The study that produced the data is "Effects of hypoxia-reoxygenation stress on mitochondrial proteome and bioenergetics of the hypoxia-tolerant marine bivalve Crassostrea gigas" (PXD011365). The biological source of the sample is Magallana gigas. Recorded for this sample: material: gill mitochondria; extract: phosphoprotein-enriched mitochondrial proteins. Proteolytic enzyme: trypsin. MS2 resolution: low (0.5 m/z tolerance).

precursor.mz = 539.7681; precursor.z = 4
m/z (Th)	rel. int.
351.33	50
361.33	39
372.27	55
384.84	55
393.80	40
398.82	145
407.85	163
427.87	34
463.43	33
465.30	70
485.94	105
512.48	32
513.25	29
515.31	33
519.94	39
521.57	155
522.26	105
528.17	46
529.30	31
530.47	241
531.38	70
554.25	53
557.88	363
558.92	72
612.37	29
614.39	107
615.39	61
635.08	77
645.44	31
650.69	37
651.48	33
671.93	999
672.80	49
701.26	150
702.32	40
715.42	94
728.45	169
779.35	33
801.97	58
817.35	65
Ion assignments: y7 817.35, y10^2 +PEA 557.88, y11^2 +L 614.39, y12^2 +D 671.93, y13^2 +L 728.45, y13^3 485.94, y14^2 +F 801.97, b5 554.25, b6 +F 701.26, b7^2 +L 407.85, b9^2 +DL 521.57, y4-H2O 528.17, b7-H2O^2 or y3 398.82, b6+i 702.32
First choice: RPNADFLDLPEAAAEFSHR, 0.90
PTMs: none
Theoretical neutral mass: 2155.0447 Da
Error: -0.6 ppm
Intensity explained: 64%
Order not shown by the fragments: R1-D5, P10-A12, A13-R19